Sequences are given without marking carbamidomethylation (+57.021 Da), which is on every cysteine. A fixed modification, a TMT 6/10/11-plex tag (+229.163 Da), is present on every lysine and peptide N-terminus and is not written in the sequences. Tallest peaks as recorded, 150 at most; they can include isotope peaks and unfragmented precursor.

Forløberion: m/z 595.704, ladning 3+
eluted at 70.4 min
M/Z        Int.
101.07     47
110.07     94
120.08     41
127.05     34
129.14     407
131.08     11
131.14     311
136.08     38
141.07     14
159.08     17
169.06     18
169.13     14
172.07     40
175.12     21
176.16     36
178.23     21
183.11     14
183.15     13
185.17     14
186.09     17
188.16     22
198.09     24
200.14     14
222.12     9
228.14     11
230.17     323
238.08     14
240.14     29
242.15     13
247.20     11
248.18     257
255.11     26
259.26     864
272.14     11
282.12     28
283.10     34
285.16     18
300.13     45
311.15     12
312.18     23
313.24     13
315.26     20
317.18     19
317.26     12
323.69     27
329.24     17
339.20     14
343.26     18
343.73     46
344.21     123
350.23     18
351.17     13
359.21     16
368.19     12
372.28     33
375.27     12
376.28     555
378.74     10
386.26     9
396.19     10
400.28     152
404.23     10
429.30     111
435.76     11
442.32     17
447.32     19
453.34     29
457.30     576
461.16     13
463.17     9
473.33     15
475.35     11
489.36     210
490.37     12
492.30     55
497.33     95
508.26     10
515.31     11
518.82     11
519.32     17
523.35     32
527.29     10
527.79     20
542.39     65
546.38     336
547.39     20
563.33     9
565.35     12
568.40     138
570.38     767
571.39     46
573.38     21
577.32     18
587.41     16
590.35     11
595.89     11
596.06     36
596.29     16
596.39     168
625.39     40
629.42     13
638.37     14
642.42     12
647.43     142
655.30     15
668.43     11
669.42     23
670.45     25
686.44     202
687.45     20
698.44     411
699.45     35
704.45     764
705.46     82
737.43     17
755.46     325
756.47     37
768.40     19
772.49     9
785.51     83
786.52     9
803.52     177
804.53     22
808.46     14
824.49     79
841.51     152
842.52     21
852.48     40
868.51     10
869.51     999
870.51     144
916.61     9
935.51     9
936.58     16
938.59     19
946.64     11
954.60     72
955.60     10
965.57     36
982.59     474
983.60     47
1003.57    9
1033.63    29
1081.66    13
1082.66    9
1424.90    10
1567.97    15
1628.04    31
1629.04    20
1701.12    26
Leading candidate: NIIQGNLVGTGLK
Chance of being right: 0.99
Calculated mass: 1784.0926 Da | Share of listed intensity explained: 71% | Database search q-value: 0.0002 | Source protein: 6,7-dimethyl-8-ribityllumazine synthase (ribH, P11998) | Residues: 2-14 | Measured neutral mass: 1784.090 Da
Annotated peaks:
869.51	b6
570.38	b3
704.45	y5
457.30	b2
376.28	y1
982.59	b7
698.44	b4
129.14	tag reporter
546.38	y3
755.46	b5
230.17	intact tag
131.14	tag reporter
489.36	y2
686.44	y5-H2O
803.52	y6
841.51	a6
870.51	b6 13C
647.43	y4
344.21	b1
429.30	a2
785.51	y6-H2O
705.46	y5 13C
954.60	a7
542.39	a3
101.07	immonium Q
983.60	b7 13C
571.39	b3 13C
343.73	y5-H2O++
300.13	internal-QGN
852.48	b6-NH3
172.07	internal-GN
756.47	b5 13C
965.57	b7-NH3
699.45	b4 13C
670.45	a4
804.53	y6 13C
842.52	a6 13C
547.39	y3 13C
687.45	y5-H2O 13C
285.16	internal-GNL
186.09	internal-QG
159.08	internal-GT
200.14	internal-NL-CO
141.07	internal-GT-H2O
242.15	internal-IQ
1081.66	b8
629.42	y4-H2O
490.37	y2 13C
228.14	internal-NL
131.08	internal-GT-CO
955.60	a7 13C
1082.66	b8 13C
786.52	y6-H2O 13C
916.61	y7

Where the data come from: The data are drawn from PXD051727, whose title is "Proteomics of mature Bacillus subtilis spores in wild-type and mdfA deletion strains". The sample was sourced from Bacillus subtilis PY79. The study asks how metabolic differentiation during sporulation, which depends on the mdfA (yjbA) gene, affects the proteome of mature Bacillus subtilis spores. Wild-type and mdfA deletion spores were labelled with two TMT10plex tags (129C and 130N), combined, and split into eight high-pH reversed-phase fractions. Conditions of this sample: strain: PY79; material: mature spores; extract: high pH reversed-phase peptide fraction; fraction: 7. Digestion of the proteins employed trypsin. The mass spectrometer was Orbitrap Fusion.